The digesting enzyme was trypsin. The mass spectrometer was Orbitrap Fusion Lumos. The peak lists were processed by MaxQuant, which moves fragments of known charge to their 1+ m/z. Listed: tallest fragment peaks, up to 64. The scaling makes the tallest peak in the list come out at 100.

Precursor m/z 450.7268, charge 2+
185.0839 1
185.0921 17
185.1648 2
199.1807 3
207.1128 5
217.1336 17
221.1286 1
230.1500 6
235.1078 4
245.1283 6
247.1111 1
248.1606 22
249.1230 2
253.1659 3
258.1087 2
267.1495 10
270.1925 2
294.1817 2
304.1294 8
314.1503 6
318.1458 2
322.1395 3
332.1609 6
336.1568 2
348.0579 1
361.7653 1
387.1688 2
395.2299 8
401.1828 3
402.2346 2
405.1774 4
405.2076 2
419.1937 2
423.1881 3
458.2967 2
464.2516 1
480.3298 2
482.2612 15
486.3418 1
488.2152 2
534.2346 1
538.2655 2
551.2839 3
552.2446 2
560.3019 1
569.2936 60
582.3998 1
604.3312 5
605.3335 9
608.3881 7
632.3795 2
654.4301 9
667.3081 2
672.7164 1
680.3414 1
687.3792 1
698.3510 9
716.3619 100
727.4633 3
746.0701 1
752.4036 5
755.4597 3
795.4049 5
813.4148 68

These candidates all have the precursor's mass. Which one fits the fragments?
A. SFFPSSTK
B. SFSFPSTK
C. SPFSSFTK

SPFSSFTK, labeled C. Matched b and y fragment ions: 3 for A, 4 for B and 9 for C.

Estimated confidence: high
Peak labels: b2 at 185.0921; internal-FS-CO at 207.1128; internal-PF-CO at 217.1336; internal-FT-CO at 221.1286; y2-H2O at 230.1500; internal-FS at 235.1078; internal-PF at 245.1283; y2 at 248.1606; internal-FT at 249.1230; internal-FSS-H2O at 304.1294; b3-H2O at 314.1503; internal-SFT-H2O at 318.1458; internal-FSS at 322.1395; b3 at 332.1609; internal-SFT at 336.1568; y3 at 395.2299; b4-H2O at 401.1828; b4 at 419.1937; internal-SSFT at 423.1881; y4-H2O at 464.2516; y4 at 482.2612; b5-H2O at 488.2152; y5-H2O at 551.2839; y5 at 569.2936; internal-PFSSFT at 667.3081; y6-H2O at 698.3510; y6 at 716.3619; y7-H2O at 795.4049; y7 at 813.4148